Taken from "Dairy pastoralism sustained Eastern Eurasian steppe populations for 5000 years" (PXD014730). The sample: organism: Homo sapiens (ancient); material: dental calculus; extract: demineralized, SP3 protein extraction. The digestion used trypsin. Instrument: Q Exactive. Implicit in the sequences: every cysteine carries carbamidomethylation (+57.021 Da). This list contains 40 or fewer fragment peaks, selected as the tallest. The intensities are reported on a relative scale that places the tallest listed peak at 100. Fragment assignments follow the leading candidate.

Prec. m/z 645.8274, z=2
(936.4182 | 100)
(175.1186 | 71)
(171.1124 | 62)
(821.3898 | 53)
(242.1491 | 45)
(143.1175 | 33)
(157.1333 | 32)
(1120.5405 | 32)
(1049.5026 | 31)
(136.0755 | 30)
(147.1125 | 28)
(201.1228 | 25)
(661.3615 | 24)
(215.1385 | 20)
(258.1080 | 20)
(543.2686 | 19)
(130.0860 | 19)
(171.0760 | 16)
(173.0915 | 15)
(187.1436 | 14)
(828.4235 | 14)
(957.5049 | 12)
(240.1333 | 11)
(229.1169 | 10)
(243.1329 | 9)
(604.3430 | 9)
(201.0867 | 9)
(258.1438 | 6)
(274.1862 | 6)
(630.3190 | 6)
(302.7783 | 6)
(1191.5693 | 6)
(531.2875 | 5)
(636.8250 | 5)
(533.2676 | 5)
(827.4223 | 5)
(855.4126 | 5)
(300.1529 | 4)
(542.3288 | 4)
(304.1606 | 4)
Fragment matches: 143.1175 is a2; 171.1124 is b2; 175.1186 is y1; 187.1436 is int TI-28; 201.1228 is int ID-28; 215.1385 is int TI; 229.1169 is int ID; 242.1491 is b3; 300.1529 is int AID; 604.3430 is y5; 636.8250 is precursor-18^2+; 661.3615 is y6; 821.3898 is y7; 936.4182 is y8; 1049.5026 is y9; 1120.5405 is y10; 1191.5693 is y11
Ranking:
* VAAIDCGTNTIR (0.99)
Modified residues: only the fixed ones